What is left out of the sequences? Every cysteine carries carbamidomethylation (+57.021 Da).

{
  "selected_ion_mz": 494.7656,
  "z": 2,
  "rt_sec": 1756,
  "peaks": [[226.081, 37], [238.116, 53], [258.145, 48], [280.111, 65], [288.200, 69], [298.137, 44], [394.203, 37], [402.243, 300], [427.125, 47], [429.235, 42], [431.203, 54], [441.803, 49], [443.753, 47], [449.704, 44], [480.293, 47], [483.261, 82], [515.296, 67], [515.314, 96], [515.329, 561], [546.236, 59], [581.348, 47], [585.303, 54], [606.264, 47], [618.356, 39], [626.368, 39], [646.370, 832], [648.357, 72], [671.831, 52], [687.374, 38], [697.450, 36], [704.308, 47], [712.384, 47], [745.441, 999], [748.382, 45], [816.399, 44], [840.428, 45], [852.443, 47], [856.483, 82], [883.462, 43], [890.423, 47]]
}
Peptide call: DQVMLQVR [confident, 99%]
PTMs: none
Monoisotopic mass: 987.5172 Da
Matched intensity: 62%
Cleavages seen: 4 of 7
Protein: Outer membrane pilus secretion channel CpaC (cpaC, A0A0H3CC36)
Stretches of unproven order: D1-Q2, Q6-R8
Explained peaks: 226.081 is b2-H2O, 402.243 is y3, 515.329 is y4, 646.370 is y5, 745.441 is y6, 856.483 is y7-NH3

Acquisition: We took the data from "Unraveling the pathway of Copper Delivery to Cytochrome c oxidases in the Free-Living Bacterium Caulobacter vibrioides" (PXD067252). Biological source: Caulobacter vibrioides NA1000. Enzyme: trypsin. The spectra were recorded on timsTOF Pro.